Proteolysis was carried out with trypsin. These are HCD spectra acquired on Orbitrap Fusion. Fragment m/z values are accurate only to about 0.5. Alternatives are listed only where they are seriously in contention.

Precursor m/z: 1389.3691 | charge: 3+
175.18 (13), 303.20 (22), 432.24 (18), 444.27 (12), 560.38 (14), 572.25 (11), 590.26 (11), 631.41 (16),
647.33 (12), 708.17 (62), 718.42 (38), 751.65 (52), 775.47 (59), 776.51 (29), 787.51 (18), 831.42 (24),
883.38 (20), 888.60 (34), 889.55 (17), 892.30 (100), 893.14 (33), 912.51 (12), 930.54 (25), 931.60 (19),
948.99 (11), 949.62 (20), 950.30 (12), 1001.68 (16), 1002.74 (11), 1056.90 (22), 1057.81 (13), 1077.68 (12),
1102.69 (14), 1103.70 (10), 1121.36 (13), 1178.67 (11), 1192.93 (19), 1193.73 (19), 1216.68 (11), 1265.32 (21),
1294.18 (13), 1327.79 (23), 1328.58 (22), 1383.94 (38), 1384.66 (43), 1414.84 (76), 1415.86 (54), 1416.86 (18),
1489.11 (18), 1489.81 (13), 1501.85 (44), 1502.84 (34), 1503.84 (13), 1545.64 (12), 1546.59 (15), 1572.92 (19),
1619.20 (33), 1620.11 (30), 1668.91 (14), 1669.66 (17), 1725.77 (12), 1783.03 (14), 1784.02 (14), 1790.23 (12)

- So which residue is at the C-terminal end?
  Arginine [R].

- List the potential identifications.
  ADTSSQGALVFLSKDYEIESQNPLASPTNTLLGSAKEQR
ID confidence: 0.99

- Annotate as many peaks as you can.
  175.18 y1, 303.20 y2, 432.24 y3, 444.27 b5-18, 560.38 y4, 572.25 b6-18, 590.26 b6, 631.41 y5, 647.33 b7, 708.17 y13^2, 718.42 y6, 751.65 y14^2, 775.47 y7, 776.51 y7 13C, 831.42 b9, 888.60 y8, 889.55 y8 13C, 892.30 y17^2, 912.51 b10-18, 930.54 b10, 931.60 b10 13C, 948.99 y18^2, 1001.68 y9, 1002.74 y9 13C, 1056.90 y20^2, 1077.68 b11, 1102.69 y10, 1103.70 y10 13C, 1121.36 y21^2, 1192.93 b22^2 or y33^3, 1216.68 y11, 1327.79 y37^3, 1414.84 y13, 1415.86 y13 13C, 1489.11 y27^2, 1501.85 y14, 1502.84 y14 13C, 1545.64 y28^2, 1572.92 y15, 1619.20 y29^2, 1783.03 y17, 1784.02 y17 13C

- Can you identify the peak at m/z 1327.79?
  The signal at m/z 1327.79 is annotated y37^3: the last 37 residues (TSSQGALVFLSKDYEIESQNPLASPTNTLLGSAKEQR), charge 3+.

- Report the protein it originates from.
  FMR1-interacting protein NUFIP2 (NUFIP2, Q7Z417), residues 604 to 642.

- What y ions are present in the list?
  y1, y2, y3, y4, y5, y6, y7, y8, y9, y10, y11, y13, y14, y15, y17, y18, y20, y21, y27, y28, y29 and y37.